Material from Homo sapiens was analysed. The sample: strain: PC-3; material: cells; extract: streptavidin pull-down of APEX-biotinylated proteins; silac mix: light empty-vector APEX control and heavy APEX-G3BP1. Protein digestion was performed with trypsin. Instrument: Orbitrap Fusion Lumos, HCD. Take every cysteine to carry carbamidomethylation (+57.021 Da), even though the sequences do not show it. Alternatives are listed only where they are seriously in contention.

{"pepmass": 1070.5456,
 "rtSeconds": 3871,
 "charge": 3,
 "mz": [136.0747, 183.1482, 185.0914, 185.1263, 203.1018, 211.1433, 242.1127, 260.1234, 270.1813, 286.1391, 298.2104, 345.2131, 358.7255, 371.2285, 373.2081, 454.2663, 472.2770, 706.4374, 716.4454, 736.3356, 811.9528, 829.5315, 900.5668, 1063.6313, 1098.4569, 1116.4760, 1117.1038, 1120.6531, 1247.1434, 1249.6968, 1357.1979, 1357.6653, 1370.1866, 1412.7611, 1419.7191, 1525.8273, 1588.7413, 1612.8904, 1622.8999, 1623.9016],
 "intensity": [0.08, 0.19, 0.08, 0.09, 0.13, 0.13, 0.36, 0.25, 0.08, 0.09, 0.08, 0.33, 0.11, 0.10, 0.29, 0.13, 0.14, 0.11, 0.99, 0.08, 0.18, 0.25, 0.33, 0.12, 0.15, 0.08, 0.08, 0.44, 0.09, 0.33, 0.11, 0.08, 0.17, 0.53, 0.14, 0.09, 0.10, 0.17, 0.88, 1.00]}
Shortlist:
1) TTGIVMDSGDGVTH(+15.99)TVPIYEGYALPHAILR(+10.01) (prob. 0.75)
2) TTGIVM(+15.99)DSGDGVTHTVPIYEGYALPHAILR(+10.01) (prob. 0.20)
These differ only in where the modification sits.
Ions assigned (first sequence): 185.1263 (y1), 298.2104 (y2), 716.4454 (y6), 358.7255 (y6++), 829.5315 (y7), 900.5668 (y8), 1063.6313 (y9), 1120.6531 (y10), 1249.6968 (y11), 1412.7611 (y12), 1525.8273 (y13), 1622.8999 (y14), 811.9528 (y14++), 1117.1038 (y20++), 203.1018 (b2), 260.1234 (b3), 373.2081 (b4), 472.2770 (b5), 185.0914 (b2-H2O), 242.1127 (b3-H2O), 454.2663 (b5-H2O), 345.2131 (a4), 183.1482 (internal-PI-CO), 211.1433 (internal-PI), 270.1813 (internal-GIV), 371.2285 (internal-TGIV), 136.0747 (imm(Y)), 1623.9016 (y14 13C)